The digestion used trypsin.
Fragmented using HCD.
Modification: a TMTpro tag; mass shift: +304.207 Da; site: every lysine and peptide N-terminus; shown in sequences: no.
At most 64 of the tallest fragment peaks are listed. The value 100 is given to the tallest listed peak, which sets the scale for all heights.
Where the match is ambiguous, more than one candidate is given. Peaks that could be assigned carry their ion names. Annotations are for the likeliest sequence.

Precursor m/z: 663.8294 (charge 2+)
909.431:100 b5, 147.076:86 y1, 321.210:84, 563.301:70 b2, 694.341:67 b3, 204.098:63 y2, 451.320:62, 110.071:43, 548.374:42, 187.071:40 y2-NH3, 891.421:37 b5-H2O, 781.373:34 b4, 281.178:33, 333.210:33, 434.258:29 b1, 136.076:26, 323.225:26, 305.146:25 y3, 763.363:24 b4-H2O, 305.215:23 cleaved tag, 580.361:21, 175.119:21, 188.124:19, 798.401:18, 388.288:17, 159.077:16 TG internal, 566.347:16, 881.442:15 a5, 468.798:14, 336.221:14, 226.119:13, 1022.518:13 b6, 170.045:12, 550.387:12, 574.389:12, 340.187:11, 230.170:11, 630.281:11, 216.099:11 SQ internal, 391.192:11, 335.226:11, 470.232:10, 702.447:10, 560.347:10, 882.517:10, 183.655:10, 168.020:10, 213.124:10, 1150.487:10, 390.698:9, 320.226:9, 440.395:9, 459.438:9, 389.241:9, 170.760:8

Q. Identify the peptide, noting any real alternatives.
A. EEMSQLTGQ (99%)